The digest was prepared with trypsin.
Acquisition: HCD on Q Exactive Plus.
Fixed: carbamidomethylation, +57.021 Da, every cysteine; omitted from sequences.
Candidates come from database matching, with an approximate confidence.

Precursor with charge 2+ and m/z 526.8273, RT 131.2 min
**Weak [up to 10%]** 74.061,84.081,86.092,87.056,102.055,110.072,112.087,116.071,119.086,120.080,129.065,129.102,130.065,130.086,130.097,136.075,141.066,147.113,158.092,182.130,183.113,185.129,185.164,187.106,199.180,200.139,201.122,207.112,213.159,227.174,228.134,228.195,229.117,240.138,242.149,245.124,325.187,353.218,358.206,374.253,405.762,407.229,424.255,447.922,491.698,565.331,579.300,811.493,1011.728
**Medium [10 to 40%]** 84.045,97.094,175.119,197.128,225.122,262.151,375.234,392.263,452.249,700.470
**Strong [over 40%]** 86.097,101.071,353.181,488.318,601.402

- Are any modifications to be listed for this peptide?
  Affirmative: cyclisation to pyroglutamate on the N-terminus.

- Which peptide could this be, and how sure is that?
  (pyro)-QLQVLILSR (near certain, 99%)

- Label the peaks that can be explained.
  m/z 175.119: y1
m/z 262.151: y2
m/z 375.234: y3
m/z 488.318: y4
m/z 601.402: y5
m/z 700.470: y6
m/z 225.122: b2
m/z 353.181: b3
m/z 452.249: b4
m/z 565.331: b5
m/z 158.092: y1-NH3
m/z 245.124: y2-NH3
m/z 358.206: y3-NH3
m/z 405.762: y7-H2O++
m/z 207.112: b2-H2O
m/z 84.045: a1
m/z 197.128: a2
m/z 325.187: a3
m/z 424.255: a4
m/z 183.113: int. LS-H2O
m/z 185.164: int. VL-CO
m/z 199.180: int. LI-CO
m/z 200.139: int. QV-CO
m/z 201.122: int. LS
m/z 213.159: int. VL
m/z 227.174: int. LI
m/z 228.134: int. QV
m/z 242.149: int. LQ
m/z 86.097: imm(L/I)
m/z 101.071: imm(Q)
m/z 112.087: imm(R-NH3)

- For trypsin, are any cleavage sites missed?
  No, none.